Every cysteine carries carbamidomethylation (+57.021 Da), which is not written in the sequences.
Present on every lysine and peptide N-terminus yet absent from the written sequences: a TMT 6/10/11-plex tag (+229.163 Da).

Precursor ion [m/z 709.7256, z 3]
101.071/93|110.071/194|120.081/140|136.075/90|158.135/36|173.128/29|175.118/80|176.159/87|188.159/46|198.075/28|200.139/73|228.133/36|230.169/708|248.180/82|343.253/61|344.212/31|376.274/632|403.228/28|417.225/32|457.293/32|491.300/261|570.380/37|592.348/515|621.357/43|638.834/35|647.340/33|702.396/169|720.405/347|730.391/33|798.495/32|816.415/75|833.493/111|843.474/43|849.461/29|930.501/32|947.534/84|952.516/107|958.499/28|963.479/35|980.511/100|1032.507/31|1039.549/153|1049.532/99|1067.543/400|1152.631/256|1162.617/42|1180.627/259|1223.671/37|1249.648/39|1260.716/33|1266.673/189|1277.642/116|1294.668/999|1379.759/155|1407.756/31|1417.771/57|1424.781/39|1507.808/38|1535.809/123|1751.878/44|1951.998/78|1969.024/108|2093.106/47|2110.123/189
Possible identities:
1. FRENGFSLNIQTDK	confident
Mods: only the fixed ones
Molecular formula: C89[13C]8H153N23[15N]2O28
Theoretical neutral mass: 2126.1526 Da
Mass error: +1.1 ppm
Share of listed intensity explained: 79%
Cleavages seen: 9 of 13
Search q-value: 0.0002
Protein's organism: Nematostella vectensis
Fragment ions:
101.071/93 imm Q|110.071/194 ?|120.081/140 imm F|136.075/90 ?|158.135/36 ?|173.128/29 ?|175.118/80 ?|176.159/87 ?|188.159/46 ?|198.075/28 ?|200.139/73 LN-CO internal|228.133/36 LN internal|230.169/708 whole tag|248.180/82 ?|343.253/61 ?|344.212/31 ?|376.274/632 y1|403.228/28 ?|417.225/32 b5^2+|457.293/32 ?|491.300/261 y2|570.380/37 ?|592.348/515 y3|621.357/43 ?|638.834/35 b9-H2O^2+|647.340/33 ?|702.396/169 y4-H2O|720.405/347 y4|730.391/33 ?|798.495/32 ?|816.415/75 b5-NH3|833.493/111 y5|843.474/43 ?|849.461/29 ?|930.501/32 y6-NH3|947.534/84 y6|952.516/107 a6|958.499/28 ?|963.479/35 b6-NH3|980.511/100 b6|1032.507/31 ?|1039.549/153 a7|1049.532/99 b7-H2O|1067.543/400 b7|1152.631/256 a8|1162.617/42 b8-H2O|1180.627/259 b8|1223.671/37 ?|1249.648/39 ?|1260.716/33 ?|1266.673/189 a9|1277.642/116 b9-NH3|1294.668/999 b9|1379.759/155 a10|1407.756/31 b10|1417.771/57 ?|1424.781/39 ?|1507.808/38 a11|1535.809/123 b11|1751.878/44 b13|1951.998/78 ?|1969.024/108 ?|2093.106/47 ?|2110.123/189 ?

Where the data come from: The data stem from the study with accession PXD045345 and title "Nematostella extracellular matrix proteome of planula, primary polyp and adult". Organism(s): Nematostella vectensis. Recorded for this sample: material: decellularized mesoglea (extracellular matrix). Digestion enzyme: trypsin. Tandem mass spectra were obtained on Q Exactive.